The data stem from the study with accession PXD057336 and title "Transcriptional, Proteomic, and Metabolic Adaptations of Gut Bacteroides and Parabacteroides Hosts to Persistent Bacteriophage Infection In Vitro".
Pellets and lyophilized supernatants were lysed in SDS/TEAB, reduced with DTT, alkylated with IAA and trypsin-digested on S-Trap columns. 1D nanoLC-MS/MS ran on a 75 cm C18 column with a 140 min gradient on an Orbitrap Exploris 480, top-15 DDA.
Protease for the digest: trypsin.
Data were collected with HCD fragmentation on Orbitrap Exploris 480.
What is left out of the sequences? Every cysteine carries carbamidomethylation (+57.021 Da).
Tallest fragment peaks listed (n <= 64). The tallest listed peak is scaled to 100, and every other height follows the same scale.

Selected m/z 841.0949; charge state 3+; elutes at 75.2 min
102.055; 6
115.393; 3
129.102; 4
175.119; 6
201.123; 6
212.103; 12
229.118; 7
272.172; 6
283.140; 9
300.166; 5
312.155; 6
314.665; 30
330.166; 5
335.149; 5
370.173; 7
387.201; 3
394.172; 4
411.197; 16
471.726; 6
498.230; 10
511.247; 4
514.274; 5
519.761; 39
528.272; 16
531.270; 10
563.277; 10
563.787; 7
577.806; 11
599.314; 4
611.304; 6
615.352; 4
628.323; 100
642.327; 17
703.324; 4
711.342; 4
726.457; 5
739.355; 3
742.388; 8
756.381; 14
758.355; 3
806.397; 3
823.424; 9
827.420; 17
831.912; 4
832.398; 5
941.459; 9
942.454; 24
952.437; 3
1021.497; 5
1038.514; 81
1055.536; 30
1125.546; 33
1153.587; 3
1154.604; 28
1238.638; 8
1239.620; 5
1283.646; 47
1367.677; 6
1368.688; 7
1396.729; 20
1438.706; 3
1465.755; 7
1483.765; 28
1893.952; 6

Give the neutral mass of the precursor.
Evaluating 3 × (m/z − 1.00728) gives 2520.263 Da.

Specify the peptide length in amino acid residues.
It contains 22 residues.

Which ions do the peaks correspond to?
m/z 102.055: imm. E
m/z 175.119: y1
m/z 201.123: int(IS)
m/z 212.103: int(PN)
m/z 229.118: int(EV)
m/z 283.140: int(PNA)
m/z 312.155: int(EIS-H2O)
m/z 314.665: y5^2
m/z 330.166: int(EIS)
m/z 335.149: y2
m/z 370.173: int(SPNA)
m/z 411.197: int(PNAQ)
m/z 471.726: b8^2
m/z 511.247: y9-NH3^2
m/z 519.761: y9^2
m/z 528.272: b9^2
m/z 531.270: y4
m/z 563.277: y10^2
m/z 577.806: b10^2
m/z 599.314: b5
m/z 628.323: y5
m/z 642.327: b11^2
m/z 739.355: y6-NH3
m/z 742.388: b13^2
m/z 756.381: y6
m/z 827.420: b7
m/z 941.459: y8
m/z 942.454: b8
m/z 1021.497: y9-NH3
m/z 1038.514: y9
m/z 1055.536: b9
m/z 1125.546: y10
m/z 1154.604: b10
m/z 1238.638: y11
m/z 1283.646: b11
m/z 1367.677: y12
m/z 1368.688: y12 M+1
m/z 1396.729: b12
m/z 1465.755: b13-H2O
m/z 1483.765: b13
m/z 1893.952: b17

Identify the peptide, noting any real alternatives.
LAEEREVDLVEISPNAQPPVCR
ID confidence: 99%
Other contenders: none found

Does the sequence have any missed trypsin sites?
1 in total, after R5.

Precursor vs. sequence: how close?
Error -0.5 ppm vs. calculated m/z 841.0954.

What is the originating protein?
Translation initiation factor IF-3 (infC, A0A6N2RVD3, Bacteroides intestinalis), residues 56 to 77.

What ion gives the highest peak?
Ion: y5. m/z: 628.323. Corresponds to the last 5 residues (PPVCR), charge 1+.